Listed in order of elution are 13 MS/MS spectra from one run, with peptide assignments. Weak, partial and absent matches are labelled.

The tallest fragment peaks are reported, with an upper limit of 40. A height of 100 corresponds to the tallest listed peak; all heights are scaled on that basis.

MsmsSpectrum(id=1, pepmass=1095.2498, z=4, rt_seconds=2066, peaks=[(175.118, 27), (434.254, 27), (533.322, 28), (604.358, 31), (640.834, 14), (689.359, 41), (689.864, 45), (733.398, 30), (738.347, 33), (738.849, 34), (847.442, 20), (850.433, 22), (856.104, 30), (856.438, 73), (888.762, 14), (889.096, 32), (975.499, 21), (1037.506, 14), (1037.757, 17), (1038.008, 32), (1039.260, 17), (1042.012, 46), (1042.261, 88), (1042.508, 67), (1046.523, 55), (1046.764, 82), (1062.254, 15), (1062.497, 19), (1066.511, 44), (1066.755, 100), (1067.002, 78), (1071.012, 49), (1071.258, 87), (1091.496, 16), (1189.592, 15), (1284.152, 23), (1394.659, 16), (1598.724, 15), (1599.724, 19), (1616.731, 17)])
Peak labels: 175.118 y1 | 738.347 y13²⁺ | 888.762 y21³⁺ | 434.254 b1 | 533.322 b2 | 604.358 b3 | 733.398 b4 | 847.442 b5 | 975.499 b6 | 640.834 y12-H3PO4²⁺ | 689.359 y13-H3PO4²⁺ | 1616.731 b12-H3PO4 | 689.864 y13-H3PO4²⁺ iso1 | 738.849 y13²⁺ iso1 | 889.096 y21³⁺ iso1
Suggested sequence: (+304.21)-EVAENQQNQSS(+79.97)DPEEEK(+304.21)GSQPPPAAESQS(+79.97)SLRR [15%] or (+304.21)-EVAENQQNQSS(+79.97)DPEEEK(+304.21)GSQPPPAAES(+79.97)QSSLRR [10%] or (+304.21)-EVAENQQNQS(+79.97)SDPEEEK(+304.21)GSQPPPAAESQS(+79.97)SLRR [10%] or (+304.21)-EVAENQQNQS(+79.97)SDPEEEK(+304.21)GSQPPPAAES(+79.97)QSSLRR [10%]

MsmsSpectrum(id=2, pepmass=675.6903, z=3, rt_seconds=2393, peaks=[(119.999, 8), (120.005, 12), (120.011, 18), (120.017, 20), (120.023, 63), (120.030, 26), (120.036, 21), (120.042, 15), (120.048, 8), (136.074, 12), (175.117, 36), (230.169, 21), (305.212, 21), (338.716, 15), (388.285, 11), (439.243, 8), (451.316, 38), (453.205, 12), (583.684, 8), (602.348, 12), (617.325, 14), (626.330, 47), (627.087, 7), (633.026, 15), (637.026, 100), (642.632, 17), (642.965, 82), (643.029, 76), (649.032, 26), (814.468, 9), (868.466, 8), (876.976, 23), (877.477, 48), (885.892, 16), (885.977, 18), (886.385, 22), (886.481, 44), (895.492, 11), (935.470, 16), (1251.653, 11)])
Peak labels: 451.316 y1 | 338.716 y3²⁺ | 895.492 b5 | 877.477 b5-H2O | 439.243 b5-H2O²⁺ | 1251.653 b9-H3PO4 | 626.330 b9-H3PO4²⁺ | 643.029 precursor-H3PO4³⁺ | 136.074 imm. Y | 305.212 cleaved tag
Suggested sequence: (+304.21)-RYPSSISSS(+79.97)PQK(+304.21) [70%] or (+304.21)-RYPSSIS(+79.97)SSPQK(+304.21) [10%] or (+304.21)-RYPSSISS(+79.97)SPQK(+304.21) [5%]

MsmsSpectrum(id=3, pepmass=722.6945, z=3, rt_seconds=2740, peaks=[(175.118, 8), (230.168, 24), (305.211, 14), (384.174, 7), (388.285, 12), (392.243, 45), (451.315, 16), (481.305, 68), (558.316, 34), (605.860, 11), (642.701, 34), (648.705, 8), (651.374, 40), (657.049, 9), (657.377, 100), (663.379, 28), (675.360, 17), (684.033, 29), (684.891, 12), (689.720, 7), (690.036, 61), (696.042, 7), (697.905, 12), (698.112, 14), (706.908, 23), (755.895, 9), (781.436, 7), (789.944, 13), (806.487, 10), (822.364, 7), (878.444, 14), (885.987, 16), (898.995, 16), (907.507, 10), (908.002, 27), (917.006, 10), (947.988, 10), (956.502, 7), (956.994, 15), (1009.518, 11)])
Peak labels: 451.315 y1 | 481.305 y6²⁺ | 755.895 y11²⁺ | 392.243 b1 | 706.908 y11-H3PO4²⁺ | 558.316 b3-H3PO4 | 822.364 b5-H3PO4 | 690.036 precursor-H3PO4³⁺
Suggested sequence: (+304.21)-SPS(+79.97)PS(+79.97)PTSPGSLRK(+304.21) [50%] or (+304.21)-SPS(+79.97)PSPTS(+79.97)PGSLRK(+304.21) [30%]

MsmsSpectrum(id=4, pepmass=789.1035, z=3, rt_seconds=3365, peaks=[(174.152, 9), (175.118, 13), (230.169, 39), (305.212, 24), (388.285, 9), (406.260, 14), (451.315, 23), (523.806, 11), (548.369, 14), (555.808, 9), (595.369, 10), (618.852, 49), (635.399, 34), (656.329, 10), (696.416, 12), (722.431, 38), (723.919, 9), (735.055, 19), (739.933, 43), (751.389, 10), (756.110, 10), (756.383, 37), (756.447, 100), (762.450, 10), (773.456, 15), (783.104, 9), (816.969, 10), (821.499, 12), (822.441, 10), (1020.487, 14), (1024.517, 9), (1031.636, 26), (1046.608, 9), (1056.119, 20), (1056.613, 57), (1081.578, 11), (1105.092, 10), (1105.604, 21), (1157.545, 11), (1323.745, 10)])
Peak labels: 451.315 y1 | 635.399 y3 | 722.431 y4 | 821.499 y5 | 1031.636 y7 | 822.441 b9²⁺ | 618.852 b6-H3PO4²⁺ | 723.919 b8-H3PO4²⁺ | 773.456 b9-H3PO4²⁺ | 816.969 b10-H3PO4²⁺ | 406.260 a1 | 756.447 precursor-H3PO4³⁺ | 783.104 precursor-H2O³⁺ | 305.212 cleaved tag
Suggested sequence: (+304.21)-EAETK(+304.21)S(+79.97)PLVSPSK(+304.21) [85%] or (+304.21)-EAET(+79.97)K(+304.21)SPLVSPSK(+304.21) [5%]
Share of listed intensity explained: 46%
Residues the ladder does not order: E1-S6, P7-L8, P11-S12

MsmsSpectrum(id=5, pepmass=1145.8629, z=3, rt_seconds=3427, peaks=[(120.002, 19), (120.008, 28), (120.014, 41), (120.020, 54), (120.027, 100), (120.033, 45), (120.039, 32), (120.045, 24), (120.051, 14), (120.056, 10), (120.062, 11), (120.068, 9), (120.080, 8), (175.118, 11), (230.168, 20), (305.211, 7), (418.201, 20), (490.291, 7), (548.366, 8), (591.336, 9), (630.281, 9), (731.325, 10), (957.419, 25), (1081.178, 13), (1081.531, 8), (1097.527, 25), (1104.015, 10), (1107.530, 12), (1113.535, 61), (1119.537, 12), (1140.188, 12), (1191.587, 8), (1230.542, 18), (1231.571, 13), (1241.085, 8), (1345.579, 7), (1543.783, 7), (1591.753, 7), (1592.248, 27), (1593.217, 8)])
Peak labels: 175.118 y1 | 418.201 y3 | 630.281 y5 | 731.325 y6 | 957.419 y8 | 1230.542 y11 | 1345.579 y12 | 1119.537 y17²⁺ | 490.291 b2 | 591.336 b3 | 1231.571 b17-NH3²⁺ | 1140.188 precursor-NH3³⁺ | 305.211 cleaved tag
Suggested sequence: (+304.21)-ANTPDS(+79.97)DITEK(+304.21)TEDSSVPETPDNER [85%]
Share of listed intensity explained: 21%
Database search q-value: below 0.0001
Residues the ladder does not order: A1-N2, P4-I8, T9-E13, S15-V17, P18-E19, P21-D22, N23-E24

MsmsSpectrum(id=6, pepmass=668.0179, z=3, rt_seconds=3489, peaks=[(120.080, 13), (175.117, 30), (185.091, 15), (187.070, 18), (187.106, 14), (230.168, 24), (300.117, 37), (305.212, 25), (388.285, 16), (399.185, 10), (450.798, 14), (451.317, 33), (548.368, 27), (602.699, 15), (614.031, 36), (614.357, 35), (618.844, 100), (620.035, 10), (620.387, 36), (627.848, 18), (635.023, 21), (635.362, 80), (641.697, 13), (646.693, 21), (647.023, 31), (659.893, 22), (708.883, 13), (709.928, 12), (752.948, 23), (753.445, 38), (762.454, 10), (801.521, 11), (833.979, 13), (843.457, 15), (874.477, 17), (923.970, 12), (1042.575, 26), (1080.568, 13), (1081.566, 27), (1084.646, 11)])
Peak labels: 175.117 y1 | 801.521 y4 | 450.798 y5²⁺ | 620.387 y8²⁺ | 635.362 precursor-H3PO4³⁺ | 646.693 precursor-CH4SO³⁺ | 305.212 cleaved tag | 647.023 precursor-CH4SO³⁺ iso1
Suggested sequence: (+304.21)-M(+15.99)GSS(+79.97)PLEVPK(+304.21)PR [70%] or (+304.21)-M(+15.99)GS(+79.97)SPLEVPK(+304.21)PR [20%]

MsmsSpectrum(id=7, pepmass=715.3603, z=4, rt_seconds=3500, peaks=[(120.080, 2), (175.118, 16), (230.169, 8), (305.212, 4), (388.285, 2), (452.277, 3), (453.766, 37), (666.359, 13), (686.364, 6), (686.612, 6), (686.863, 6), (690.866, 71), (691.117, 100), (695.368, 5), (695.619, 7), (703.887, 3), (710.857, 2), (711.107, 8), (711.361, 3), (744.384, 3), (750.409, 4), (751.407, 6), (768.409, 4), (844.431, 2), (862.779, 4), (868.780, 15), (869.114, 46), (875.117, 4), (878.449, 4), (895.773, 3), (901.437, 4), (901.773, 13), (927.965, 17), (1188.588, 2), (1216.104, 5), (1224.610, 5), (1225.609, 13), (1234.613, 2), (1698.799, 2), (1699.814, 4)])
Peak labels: 175.118 y1 | 453.766 y5²⁺ | 452.277 b1 | 744.384 b3 | 703.887 b6²⁺ | 768.409 b7²⁺ | 927.965 b10-H3PO4²⁺ | 690.866 precursor-H3PO4⁴⁺ | 710.857 precursor-H2O⁴⁺ | 711.107 precursor-NH3⁴⁺ | 120.080 imm. F | 305.212 cleaved tag | 691.117 precursor-H3PO4⁴⁺ iso1 | 711.361 precursor-NH3⁴⁺ iso1
Suggested sequence: (+304.21)-FYETK(+304.21)EESYS(+79.97)PSK(+304.21)DR [70%] or (+304.21)-FYETK(+304.21)EES(+79.97)YSPSK(+304.21)DR [15%] or (+304.21)-FYETK(+304.21)EESY(+79.97)SPSK(+304.21)DR [5%]

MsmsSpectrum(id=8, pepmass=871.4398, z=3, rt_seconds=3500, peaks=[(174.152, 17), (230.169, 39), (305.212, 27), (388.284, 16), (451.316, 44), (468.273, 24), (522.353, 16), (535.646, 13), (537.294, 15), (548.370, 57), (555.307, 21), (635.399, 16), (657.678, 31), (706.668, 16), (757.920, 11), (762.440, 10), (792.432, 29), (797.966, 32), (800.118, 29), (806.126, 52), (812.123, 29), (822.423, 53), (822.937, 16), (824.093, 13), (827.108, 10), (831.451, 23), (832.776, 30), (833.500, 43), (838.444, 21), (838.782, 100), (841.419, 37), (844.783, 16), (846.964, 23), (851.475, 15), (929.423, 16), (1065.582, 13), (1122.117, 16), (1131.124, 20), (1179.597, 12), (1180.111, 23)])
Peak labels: 451.316 y1 | 548.370 y2 | 635.399 y3 | 833.500 y5 | 846.964 y9²⁺ | 468.273 b1 | 555.307 b2 | 1065.582 y7-H3PO4 | 797.966 y9-H3PO4²⁺ | 838.444 y9-NH3²⁺ | 537.294 b2-H2O | 822.423 b5-H3PO4 | 757.920 b8-H3PO4²⁺ | 841.419 b9-H3PO4²⁺ | 838.782 precursor-H3PO4³⁺ | 305.212 cleaved tag
Suggested sequence: (+304.21)-YSPTS(+79.97)PK(+304.21)YS(+79.97)PTSPK(+304.21) [90%]
Share of listed intensity explained: 51%
Residues the ladder does not order: P3-S5, P6-S9, P10-T11

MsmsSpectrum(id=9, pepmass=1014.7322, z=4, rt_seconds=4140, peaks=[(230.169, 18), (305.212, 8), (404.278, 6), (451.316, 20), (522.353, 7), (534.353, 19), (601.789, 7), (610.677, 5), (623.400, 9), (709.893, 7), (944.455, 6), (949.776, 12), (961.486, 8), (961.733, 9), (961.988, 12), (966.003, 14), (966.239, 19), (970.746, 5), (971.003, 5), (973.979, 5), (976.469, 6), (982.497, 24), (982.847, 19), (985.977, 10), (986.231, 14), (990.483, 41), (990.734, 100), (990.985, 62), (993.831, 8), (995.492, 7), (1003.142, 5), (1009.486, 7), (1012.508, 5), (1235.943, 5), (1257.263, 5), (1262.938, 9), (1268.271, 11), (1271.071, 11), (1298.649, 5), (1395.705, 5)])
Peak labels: 451.316 y1 | 534.353 y4²⁺ | 709.893 y7²⁺ | 305.212 cleaved tag
Suggested sequence: (+304.21)-TAHNS(+79.97)EAADLEESFNEHELEPSS(+79.97)PK(+304.21)SK(+304.21) [20%] or (+304.21)-TAHNSEAADLEES(+79.97)FNEHELEPSS(+79.97)PK(+304.21)SK(+304.21) [15%] or (+304.21)-T(+79.97)AHNSEAADLEESFNEHELEPSS(+79.97)PK(+304.21)SK(+304.21) [10%]

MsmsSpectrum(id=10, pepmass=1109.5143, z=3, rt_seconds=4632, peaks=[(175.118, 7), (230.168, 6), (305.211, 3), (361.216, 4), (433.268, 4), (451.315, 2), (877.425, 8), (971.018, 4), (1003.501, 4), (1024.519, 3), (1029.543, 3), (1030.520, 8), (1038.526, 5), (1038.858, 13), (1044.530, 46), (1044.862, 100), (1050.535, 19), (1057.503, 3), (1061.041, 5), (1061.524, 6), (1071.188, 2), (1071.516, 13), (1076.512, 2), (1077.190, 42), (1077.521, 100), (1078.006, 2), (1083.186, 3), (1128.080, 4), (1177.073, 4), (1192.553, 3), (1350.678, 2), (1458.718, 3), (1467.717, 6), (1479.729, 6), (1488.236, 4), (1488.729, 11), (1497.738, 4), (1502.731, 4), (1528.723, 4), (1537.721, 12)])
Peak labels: 175.118 y1 | 361.216 y3 | 433.268 b1 | 877.425 b5 | 1076.512 b7 | 305.211 cleaved tag
Suggested sequence: (+304.21)-QSNQDAQDIERAS(+79.97)FRS(+79.97)LNLQAESVR [55%]

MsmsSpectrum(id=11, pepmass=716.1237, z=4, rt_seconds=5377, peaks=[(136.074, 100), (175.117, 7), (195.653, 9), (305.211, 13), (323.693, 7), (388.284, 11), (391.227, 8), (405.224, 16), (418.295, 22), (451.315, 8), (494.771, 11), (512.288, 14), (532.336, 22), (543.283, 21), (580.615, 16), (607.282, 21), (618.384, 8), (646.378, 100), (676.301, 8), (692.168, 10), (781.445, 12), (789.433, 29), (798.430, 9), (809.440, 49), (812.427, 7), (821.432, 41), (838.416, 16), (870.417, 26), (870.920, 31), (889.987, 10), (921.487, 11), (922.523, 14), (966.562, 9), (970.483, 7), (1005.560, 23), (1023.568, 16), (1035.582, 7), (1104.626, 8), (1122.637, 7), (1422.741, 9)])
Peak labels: 175.117 y1 | 607.282 y5 | 870.417 y12²⁺ | 580.615 y12³⁺ | 970.483 y14²⁺ | 418.295 b1 | 532.336 b2 | 646.378 b3 | 809.440 b4 | 922.523 b5 | 1023.568 b6 | 1122.637 b7 | 543.283 y5-CH4SO | 676.301 y6-H3PO4 | 821.432 y12-H3PO4²⁺ | 838.416 y12-CH4SO²⁺ | 921.487 y14-H3PO4²⁺ | 1005.560 b6-H2O | 1104.626 b7-H2O | 618.384 a3 | 781.445 a4 | 405.224 internal VPAH | 966.562 internal PAHK(+304.21)LD | 136.074 imm. Y | 305.211 cleaved tag | 870.920 y12²⁺ iso1
Suggested sequence: (+304.21)-INNYLTVPAHK(+304.21)LDS(+79.97)PTM(+15.99)SR [99%]
Share of listed intensity explained: 81%
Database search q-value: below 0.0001
Residues the ladder does not order: P8-S14, P15-S18

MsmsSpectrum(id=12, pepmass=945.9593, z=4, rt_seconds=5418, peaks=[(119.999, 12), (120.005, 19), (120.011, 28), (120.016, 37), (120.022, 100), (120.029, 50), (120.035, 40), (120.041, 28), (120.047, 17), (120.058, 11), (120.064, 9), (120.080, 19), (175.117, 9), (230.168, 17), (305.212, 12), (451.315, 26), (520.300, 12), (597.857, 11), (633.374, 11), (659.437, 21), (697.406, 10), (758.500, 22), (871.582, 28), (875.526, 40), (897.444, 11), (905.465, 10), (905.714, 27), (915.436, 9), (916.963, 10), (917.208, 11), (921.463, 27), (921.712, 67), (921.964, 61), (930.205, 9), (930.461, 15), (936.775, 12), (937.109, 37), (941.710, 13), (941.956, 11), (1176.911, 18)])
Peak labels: 451.315 y1 | 875.526 y5 | 659.437 b4 | 758.500 b5 | 871.582 b6 | 597.857 b9²⁺ | 633.374 b10²⁺ | 697.406 b11²⁺ | 921.463 precursor-H3PO4⁴⁺ | 941.710 precursor-NH3⁴⁺ | 305.212 cleaved tag | 921.712 precursor-H3PO4⁴⁺ iso1 | 921.964 precursor-H3PO4⁴⁺ iso2 | 941.956 precursor-NH3⁴⁺ iso1
Suggested sequence: (+304.21)-LGLAVIHGEAQC(+57.02)TELDM(+15.99)DDGRHS(+79.97)PPMVK(+304.21) [75%] or (+304.21)-LGLAVIHGEAQC(+57.02)T(+79.97)ELDM(+15.99)DDGRHSPPMVK(+304.21) [10%]

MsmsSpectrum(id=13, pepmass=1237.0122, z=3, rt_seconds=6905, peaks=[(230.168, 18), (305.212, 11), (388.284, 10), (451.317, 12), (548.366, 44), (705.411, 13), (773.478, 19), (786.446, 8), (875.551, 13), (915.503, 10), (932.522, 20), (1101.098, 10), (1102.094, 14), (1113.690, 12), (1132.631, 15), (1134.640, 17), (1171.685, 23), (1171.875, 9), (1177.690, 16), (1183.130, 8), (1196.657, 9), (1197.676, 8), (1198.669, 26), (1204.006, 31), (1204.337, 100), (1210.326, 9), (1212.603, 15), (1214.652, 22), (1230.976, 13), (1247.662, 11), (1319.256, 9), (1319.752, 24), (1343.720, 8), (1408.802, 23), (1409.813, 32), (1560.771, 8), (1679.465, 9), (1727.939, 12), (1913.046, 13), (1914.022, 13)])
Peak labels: 932.522 y9 | 1132.631 y11 | 1247.662 y12 | 1319.752 y22²⁺ | 915.503 y9-NH3 | 1204.337 precursor-H3PO4³⁺ | 305.212 cleaved tag
Suggested sequence: (+304.21)-S(+79.97)K(+304.21)S(+79.97)PPK(+304.21)VPIVIQDDSLPAGPPPQIR [60%]

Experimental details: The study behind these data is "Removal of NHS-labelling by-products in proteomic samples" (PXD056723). Organisms in this study: Homo sapiens and Bos taurus. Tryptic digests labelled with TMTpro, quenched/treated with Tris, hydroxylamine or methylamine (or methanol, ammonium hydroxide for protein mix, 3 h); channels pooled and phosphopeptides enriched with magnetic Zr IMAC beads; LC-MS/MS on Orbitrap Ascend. Recorded for this sample: strain: Expi293; material: cell line tryptic peptides; treatment: pooled quench conditions; extract: phosphopeptide enriched (Zr IMAC); pooled channels: Tris, hydroxylamine, methylamine quench. The peptides result from digestion with trypsin. Fragmentation was carried out by HCD, with Orbitrap Ascend as the instrument.